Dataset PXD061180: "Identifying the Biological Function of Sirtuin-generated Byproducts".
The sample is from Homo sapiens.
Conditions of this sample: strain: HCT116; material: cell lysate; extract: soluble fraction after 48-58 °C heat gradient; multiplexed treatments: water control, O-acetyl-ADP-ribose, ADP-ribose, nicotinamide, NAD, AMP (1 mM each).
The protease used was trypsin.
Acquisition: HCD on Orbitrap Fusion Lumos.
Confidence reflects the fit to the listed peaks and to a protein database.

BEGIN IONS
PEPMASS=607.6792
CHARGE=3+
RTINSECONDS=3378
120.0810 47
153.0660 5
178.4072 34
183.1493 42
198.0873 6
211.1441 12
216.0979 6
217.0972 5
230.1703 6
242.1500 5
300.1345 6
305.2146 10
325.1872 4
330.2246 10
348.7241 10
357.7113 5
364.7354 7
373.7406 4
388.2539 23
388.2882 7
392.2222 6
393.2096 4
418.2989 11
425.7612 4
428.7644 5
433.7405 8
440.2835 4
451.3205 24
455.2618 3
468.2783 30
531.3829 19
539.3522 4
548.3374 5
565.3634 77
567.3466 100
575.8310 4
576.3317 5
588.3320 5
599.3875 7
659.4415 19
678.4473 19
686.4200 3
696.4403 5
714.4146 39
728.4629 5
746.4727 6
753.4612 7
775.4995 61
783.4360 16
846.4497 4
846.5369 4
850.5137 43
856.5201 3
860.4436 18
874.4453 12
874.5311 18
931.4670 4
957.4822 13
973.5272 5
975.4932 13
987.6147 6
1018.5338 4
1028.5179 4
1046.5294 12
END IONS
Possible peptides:
- (+304.21)-YVFC(+57.02)TAPINK(+304.21): confident
PTMs: a TMTpro tag on the N-terminus, carbamidomethylation on C4 and a TMTpro tag on K10
Calculated mass: 1820.0152 Da
Intensity explained: 62%
Cleavages seen: 9 of 9
Source protein: ATP-dependent RNA helicase SUPV3L1, mitochondrial (SUPV3L1, Q8IYB8)
Residues: 572-581
Organism: Homo sapiens
Order taken from the database: none
What each peak is:
451.3205,y1
565.3634,y2
678.4473,y3
775.4995,y4
388.2539,y4++
846.5369,y5
468.2783,b1
567.3466,b2
714.4146,b3
874.4453,b4
975.4932,b5
1046.5294,b6
548.3374,y2-NH3
957.4822,b5-H2O
1028.5179,b6-H2O
440.2835,a1
539.3522,a2
686.4200,a3
846.4497,a4
1018.5338,a6
183.1493,int. PI-CO
211.1441,int. PI
325.1872,int. PIN
120.0810,imm F
305.2146,whole tag